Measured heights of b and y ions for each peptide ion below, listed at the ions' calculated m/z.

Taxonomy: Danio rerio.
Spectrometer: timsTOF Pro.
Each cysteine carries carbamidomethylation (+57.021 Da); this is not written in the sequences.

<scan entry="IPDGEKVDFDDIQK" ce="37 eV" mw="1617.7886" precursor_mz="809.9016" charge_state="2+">
<moz>275.171 326.171 383.193 388.255 503.282 512.235 618.309 640.330 739.398 765.378 854.425 880.405 979.473 1001.494 1107.568 1231.548 1344.632</moz>
<RelativeIntensity>278 474 474 1000 639 464 392 732 320 258 361 103 103 93 516 278 340</RelativeIntensity>
<assignment>"y_2" "b_3" "b_4" "y_3" "y_4" "b_5" "y_5" "b_6" "b_7" "y_6" "b_8" "y_7" "y_8" "b_9" "y_9" "b_11" "b_12"</assignment>
</scan>

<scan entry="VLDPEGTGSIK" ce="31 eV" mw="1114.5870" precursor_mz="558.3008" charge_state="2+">
<moz>213.160 260.197 328.187 347.229 404.250 505.298 554.282 562.320 611.304 691.362 712.351 788.415 856.405 903.442 969.489 1016.526</moz>
<RelativeIntensity>63 26 115 12 82 79 19 344 10 292 10 1000 24 274 46 40</RelativeIntensity>
<assignment>"b_2" "y_2" "b_3" "y_3" "y_4" "y_5" "b_5" "y_6" "b_6" "y_7" "b_7" "y_8" "b_9" "y_9" "b_10" "y_10"</assignment>
</scan>

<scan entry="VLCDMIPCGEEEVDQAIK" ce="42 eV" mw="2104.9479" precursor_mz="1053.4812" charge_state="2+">
<moz>373.190 459.293 488.217 574.320 619.258 673.388 732.342 802.430 829.395 931.473 989.425 1060.516 1117.537 1175.489 1277.568 1304.532 1374.621 1487.705</moz>
<RelativeIntensity>168 78 156 151 510 58 1000 53 53 68 58 113 23 45 50 90 133 65</RelativeIntensity>
<assignment>"b_3" "y_4" "b_4" "y_5" "b_5" "y_6" "b_6" "y_7" "b_7" "y_8" "b_8" "y_9" "y_10" "b_10" "y_11" "b_11" "y_12" "y_13"</assignment>
</scan>

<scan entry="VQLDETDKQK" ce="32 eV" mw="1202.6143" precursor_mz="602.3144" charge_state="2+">
<moz>228.134 275.171 341.218 403.266 456.245 518.293 585.288 619.341 748.384 863.411 976.495</moz>
<RelativeIntensity>914 638 1000 500 517 172 655 396 345 345 759</RelativeIntensity>
<assignment>"b_2" "y_2" "b_3" "y_3" "b_4" "y_4" "b_5" "y_5" "y_6" "y_7" "y_8"</assignment>
</scan>

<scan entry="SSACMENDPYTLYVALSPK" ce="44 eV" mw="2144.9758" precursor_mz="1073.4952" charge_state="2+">
<moz>244.166 331.198 406.139 444.282 515.319 537.180 614.387 666.222 777.451 780.265 890.535 895.292 991.582 1155.408 1251.698 1366.725 1369.540 1480.768</moz>
<RelativeIntensity>365 1000 460 389 635 762 365 175 246 222 214 333 428 151 214 111 87 238</RelativeIntensity>
<assignment>"y_2" "y_3" "b_4" "y_4" "y_5" "b_5" "y_6" "b_6" "y_7" "b_7" "y_8" "b_8" "y_9" "b_10" "y_11" "y_12" "b_12" "y_13"</assignment>
</scan>

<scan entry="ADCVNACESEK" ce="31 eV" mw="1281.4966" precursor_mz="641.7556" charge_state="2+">
<moz>276.155 347.102 363.187 446.170 492.230 560.213 631.250 652.261 723.298 837.341 936.409 1096.440 1211.467</moz>
<RelativeIntensity>1000 786 750 214 857 375 339 357 750 643 411 357 357</RelativeIntensity>
<assignment>"y_2" "b_3" "y_3" "b_4" "y_4" "b_5" "b_6" "y_5" "y_6" "y_7" "y_8" "y_9" "y_10"</assignment>
</scan>

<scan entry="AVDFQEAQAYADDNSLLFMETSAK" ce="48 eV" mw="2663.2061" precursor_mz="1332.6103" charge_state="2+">
<moz>286.140 305.182 406.230 433.208 535.272 561.267 666.313 690.309 761.346 813.381 889.405 926.465 960.442 1123.505 1126.581</moz>
<RelativeIntensity>449 735 898 735 1000 245 979 388 816 612 959 428 184 490 224</RelativeIntensity>
<assignment>"b_3" "y_3" "y_4" "b_4" "y_5" "b_5" "y_6" "b_6" "b_7" "y_7" "b_8" "y_8" "b_9" "b_10" "y_10"</assignment>
</scan>

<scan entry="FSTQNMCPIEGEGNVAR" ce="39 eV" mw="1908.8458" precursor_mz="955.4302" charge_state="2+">
<moz>246.156 336.155 345.224 459.267 464.214 516.289 578.257 645.331 702.353 709.297 831.396 869.328 944.480 966.381 1041.532 1079.465 1201.563 1208.507 1332.604 1394.572 1446.646</moz>
<RelativeIntensity>709 273 891 746 727 945 854 200 873 854 182 727 364 636 1000 473 764 655 200 200 364</RelativeIntensity>
<assignment>"y_2" "b_3" "y_3" "y_4" "b_4" "y_5" "b_5" "y_6" "y_7" "b_6" "y_8" "b_7" "y_9" "b_8" "y_10" "b_9" "y_11" "b_10" "y_12" "b_12" "y_13"</assignment>
</scan>

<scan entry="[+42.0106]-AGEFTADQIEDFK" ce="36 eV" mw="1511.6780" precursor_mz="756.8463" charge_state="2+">
<moz>294.181 300.119 409.208 447.187 538.251 548.235 619.272 651.335 734.299 779.393 862.358 894.420 965.457 975.442 1066.505 1104.484 1213.573</moz>
<RelativeIntensity>1000 715 485 785 461 292 323 285 69 331 369 146 238 138 338 69 277</RelativeIntensity>
<assignment>"y_2" "b_3" "y_3" "b_4" "y_4" "b_5" "b_6" "y_5" "b_7" "y_6" "b_8" "y_7" "y_8" "b_9" "y_9" "b_10" "y_10"</assignment>
</scan>

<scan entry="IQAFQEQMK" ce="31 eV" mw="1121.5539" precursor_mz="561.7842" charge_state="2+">
<moz>242.150 278.153 313.187 406.212 460.255 535.254 663.313 717.357 810.381 845.415 881.419 976.456 1009.477</moz>
<RelativeIntensity>171 229 535 406 147 871 835 135 641 153 1000 229 424</RelativeIntensity>
<assignment>"b_2" "y_2" "b_3" "y_3" "b_4" "y_4" "y_5" "b_6" "y_6" "b_7" "y_7" "b_8" "y_8"</assignment>
</scan>

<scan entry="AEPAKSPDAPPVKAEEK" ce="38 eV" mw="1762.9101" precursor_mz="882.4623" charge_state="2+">
<moz>276.155 298.140 369.177 405.198 476.235 497.272 584.304 604.330 681.357 796.384 800.451 867.421 897.504 968.541 1180.621 1267.653</moz>
<RelativeIntensity>154 1000 877 169 938 354 892 169 185 385 677 615 461 800 323 308</RelativeIntensity>
<assignment>"y_2" "b_3" "b_4" "y_3" "y_4" "b_5" "b_6" "y_5" "b_7" "b_8" "y_7" "b_9" "y_8" "y_9" "y_11" "y_12"</assignment>
</scan>

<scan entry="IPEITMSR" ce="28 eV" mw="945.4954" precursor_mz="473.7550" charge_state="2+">
<moz>262.151 340.187 393.191 494.239 607.323 736.366 833.419</moz>
<RelativeIntensity>86 403 333 194 672 1000 280</RelativeIntensity>
<assignment>"y_2" "b_3" "y_3" "y_4" "y_5" "y_6" "y_7"</assignment>
</scan>

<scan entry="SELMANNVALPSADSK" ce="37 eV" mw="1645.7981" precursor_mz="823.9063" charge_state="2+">
<moz>217.082 330.166 349.172 420.209 461.206 507.241 532.244 604.294 646.286 717.378 760.329 788.415 859.398 887.483 930.435 1001.526 1043.519 1115.569 1140.572 1186.606 1317.647</moz>
<RelativeIntensity>54 186 112 69 60 87 125 1000 103 152 25 421 60 51 112 89 72 134 139 89 25</RelativeIntensity>
<assignment>"b_2" "b_3" "y_3" "y_4" "b_4" "y_5" "b_5" "y_6" "b_6" "y_7" "b_7" "y_8" "b_8" "y_9" "b_9" "y_10" "b_10" "y_11" "b_11" "y_12" "y_13"</assignment>
</scan>

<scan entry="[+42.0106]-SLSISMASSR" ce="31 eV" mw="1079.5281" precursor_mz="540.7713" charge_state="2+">
<moz>262.151 330.166 349.183 420.220 443.250 551.261 638.293 751.377 838.409 951.493</moz>
<RelativeIntensity>146 73 311 311 232 391 1000 344 252 278</RelativeIntensity>
<assignment>"y_2" "b_3" "y_3" "y_4" "b_4" "y_5" "y_6" "y_7" "y_8" "y_9"</assignment>
</scan>